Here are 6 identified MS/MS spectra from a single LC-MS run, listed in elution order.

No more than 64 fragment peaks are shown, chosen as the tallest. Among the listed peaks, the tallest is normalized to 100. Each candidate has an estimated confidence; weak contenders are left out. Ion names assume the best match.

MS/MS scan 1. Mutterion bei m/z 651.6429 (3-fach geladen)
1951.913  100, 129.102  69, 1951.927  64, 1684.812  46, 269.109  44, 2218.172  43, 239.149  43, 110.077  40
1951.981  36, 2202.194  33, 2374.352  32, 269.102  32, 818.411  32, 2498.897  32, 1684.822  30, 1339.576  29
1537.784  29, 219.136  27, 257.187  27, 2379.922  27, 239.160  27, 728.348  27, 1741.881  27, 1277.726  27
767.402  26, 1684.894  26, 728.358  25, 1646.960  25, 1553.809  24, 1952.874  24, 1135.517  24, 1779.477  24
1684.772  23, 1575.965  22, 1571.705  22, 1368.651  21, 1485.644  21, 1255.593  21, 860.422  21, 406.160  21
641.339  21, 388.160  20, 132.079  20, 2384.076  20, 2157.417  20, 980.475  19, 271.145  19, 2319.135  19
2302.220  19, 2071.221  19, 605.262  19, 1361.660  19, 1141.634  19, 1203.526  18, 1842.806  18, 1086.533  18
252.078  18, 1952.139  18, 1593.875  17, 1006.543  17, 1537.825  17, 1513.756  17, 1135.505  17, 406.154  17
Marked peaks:
269.109,b2
818.411,b6
1684.822,y13
728.358,y6
1135.517,y9
406.160,b3
641.339,y5
388.160,b3-H2O
1361.660,y11
Top hit: MHHWLLFEMSRHSLE (prob. 0.90)
Elemental formula: C88H129N25O22S2
Calculated monoisotopic mass: 1951.9185 Da
Matched intensity: 14%
Taxon: Homo sapiens

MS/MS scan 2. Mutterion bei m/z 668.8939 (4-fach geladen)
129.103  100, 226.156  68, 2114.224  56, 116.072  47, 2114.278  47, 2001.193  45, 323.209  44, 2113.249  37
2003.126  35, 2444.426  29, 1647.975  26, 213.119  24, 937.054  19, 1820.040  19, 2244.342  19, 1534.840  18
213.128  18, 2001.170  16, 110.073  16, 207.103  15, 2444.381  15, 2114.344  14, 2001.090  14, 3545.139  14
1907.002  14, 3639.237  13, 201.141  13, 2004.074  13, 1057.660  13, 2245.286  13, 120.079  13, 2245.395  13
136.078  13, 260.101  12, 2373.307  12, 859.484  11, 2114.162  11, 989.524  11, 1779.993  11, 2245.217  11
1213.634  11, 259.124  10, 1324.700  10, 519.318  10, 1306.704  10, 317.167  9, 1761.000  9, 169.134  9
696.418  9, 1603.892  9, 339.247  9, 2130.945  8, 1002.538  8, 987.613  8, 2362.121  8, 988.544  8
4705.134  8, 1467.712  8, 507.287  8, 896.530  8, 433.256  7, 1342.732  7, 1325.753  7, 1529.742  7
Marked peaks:
116.072,y1
2114.278,b19
2001.193,b18
2444.426,b22
1057.660,b19++
2245.286,b20
2373.307,b21
1324.700,y12-NH3
339.247,b3
Top hit: KLPKPPKPVSKMRMATPLLMQALP (prob. 0.90)
Elemental formula: C122H214N32O28S3
Calculated monoisotopic mass: 2671.5467 Da
Matched intensity: 20%
Taxon: Homo sapiens

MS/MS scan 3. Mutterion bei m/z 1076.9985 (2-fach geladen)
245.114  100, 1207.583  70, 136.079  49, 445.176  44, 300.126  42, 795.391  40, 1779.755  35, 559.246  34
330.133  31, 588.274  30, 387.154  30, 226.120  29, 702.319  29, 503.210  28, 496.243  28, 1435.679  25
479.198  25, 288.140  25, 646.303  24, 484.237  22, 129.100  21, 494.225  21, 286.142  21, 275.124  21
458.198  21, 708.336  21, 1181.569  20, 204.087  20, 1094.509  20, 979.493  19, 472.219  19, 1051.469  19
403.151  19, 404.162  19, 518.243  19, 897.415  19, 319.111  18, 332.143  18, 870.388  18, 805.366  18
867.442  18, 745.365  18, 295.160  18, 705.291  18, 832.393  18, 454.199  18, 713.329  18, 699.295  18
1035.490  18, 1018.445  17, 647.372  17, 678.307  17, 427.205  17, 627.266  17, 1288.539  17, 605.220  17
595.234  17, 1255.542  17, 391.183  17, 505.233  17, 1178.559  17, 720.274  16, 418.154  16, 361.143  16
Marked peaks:
245.114,y2
1207.583,b11
795.391,b7
496.243,b4
979.493,b9
805.366,b14++
Top hit: KGFYPSDIAVEWESNGQPE (prob. 0.90)
Elemental formula: C97H137N23O33
Calculated monoisotopic mass: 2151.9749 Da
Matched intensity: 18%

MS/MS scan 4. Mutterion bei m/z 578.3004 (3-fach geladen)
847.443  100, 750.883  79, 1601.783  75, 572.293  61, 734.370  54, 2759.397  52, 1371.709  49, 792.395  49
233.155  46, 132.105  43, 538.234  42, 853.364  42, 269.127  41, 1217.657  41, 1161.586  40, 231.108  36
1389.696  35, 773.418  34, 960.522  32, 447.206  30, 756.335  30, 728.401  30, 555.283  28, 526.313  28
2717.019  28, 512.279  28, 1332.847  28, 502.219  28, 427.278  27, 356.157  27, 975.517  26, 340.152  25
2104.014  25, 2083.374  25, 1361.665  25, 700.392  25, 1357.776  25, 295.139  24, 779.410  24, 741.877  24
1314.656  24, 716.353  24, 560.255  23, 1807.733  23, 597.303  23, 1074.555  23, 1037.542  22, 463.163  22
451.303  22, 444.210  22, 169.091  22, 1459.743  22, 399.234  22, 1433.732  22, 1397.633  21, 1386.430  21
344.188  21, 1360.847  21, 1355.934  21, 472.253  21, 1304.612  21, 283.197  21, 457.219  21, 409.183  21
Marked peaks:
847.443,y7
750.883,b15++
1601.783,b16
572.293,precursor-H2O+++
734.370,y6
1371.709,b14
792.395,b16-H2O++
233.155,y2
132.105,y1
538.234,b7-NH3
269.127,internal PGN
1217.657,y11-H2O
1161.586,y10-NH3
960.522,y8
756.335,b9-NH3
502.219,internal RESE
356.157,internal PGNS
340.152,b4
741.877,b15-H2O++
716.353,y6-H2O
560.255,y5-H2O
169.091,b2
399.234,internal IRE
344.188,y3-H2O
472.253,y8-NH3++
409.183,b5-H2O
Top hit: APGNSAGAFLIRESETL (prob. 0.99)
Elemental formula: C75H121N21O26
Calculated monoisotopic mass: 1731.8792 Da
Matched intensity: 51%
Taxon: Homo sapiens

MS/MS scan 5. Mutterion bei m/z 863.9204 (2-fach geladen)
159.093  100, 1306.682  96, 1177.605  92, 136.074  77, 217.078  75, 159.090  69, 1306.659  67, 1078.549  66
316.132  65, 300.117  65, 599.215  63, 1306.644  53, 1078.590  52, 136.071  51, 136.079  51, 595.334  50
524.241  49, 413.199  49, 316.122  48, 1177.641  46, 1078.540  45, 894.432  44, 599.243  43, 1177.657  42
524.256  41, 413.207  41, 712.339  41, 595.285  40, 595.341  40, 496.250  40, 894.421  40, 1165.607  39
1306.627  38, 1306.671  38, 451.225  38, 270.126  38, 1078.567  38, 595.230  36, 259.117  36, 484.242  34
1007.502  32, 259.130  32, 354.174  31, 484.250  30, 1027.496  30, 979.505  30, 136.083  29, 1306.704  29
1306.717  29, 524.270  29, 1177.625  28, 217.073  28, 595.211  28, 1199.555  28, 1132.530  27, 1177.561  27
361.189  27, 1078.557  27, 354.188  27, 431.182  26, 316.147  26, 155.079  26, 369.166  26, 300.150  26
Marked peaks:
159.093,W immonium
136.074,Y immonium
217.078,y2-H2O
595.334,b5
894.432,b8
1306.671,b12
1007.502,b9
1177.625,b11
1132.530,y10
1078.557,b10
Top hit: VKGFYPSDIAVEWES (prob. 0.90)
Elemental formula: C81H115N17O25
Calculated monoisotopic mass: 1725.8250 Da
Matched intensity: 18%

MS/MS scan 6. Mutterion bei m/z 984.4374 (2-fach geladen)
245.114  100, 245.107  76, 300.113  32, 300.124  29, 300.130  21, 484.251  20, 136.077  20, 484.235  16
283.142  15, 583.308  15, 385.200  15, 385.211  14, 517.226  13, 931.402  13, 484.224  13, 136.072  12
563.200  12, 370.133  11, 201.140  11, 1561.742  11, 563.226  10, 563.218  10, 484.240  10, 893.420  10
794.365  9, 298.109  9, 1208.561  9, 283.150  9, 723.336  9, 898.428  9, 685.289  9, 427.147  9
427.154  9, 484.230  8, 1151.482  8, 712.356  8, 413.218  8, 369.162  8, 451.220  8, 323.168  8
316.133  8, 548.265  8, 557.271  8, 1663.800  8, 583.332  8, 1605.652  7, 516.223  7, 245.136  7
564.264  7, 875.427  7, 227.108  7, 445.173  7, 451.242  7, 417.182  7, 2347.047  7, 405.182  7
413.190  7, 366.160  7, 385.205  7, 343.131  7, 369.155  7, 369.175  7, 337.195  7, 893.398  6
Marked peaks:
245.114,y2
300.124,internal PSD
300.130,internal NGQ
136.077,Y immonium
283.142,a2
583.308,internal PSDIAV
484.240,internal PSDIA
893.420,b8
794.365,b7
1208.561,b10
723.336,b6
427.154,internal EWE-H2O
875.427,b8-H2O
227.108,y2-H2O
445.173,internal EWE
Top hit: FYPSDIAVEWESNGQPE (prob. 0.90)
Elemental formula: C89H122N20O31
Calculated monoisotopic mass: 1966.8585 Da
Matched intensity: 34%

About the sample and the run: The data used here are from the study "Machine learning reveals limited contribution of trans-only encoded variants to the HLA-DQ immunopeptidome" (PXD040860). The sample was prepared from Homo sapiens. The sample: run type: fraction series; strain: IHW09031; material: HLA-homozygous B lymphoblastoid cells; medium: RPMI with 15% fetal bovine serum and sodium pyruvate; extract: HLA-DQ-bound peptides (SPVL3 antibody affinity eluate); fraction: RP-HPLC fraction 24. The analysis was done without digesting the sample with a protease. For these measurements the instrument was TripleTOF 5600.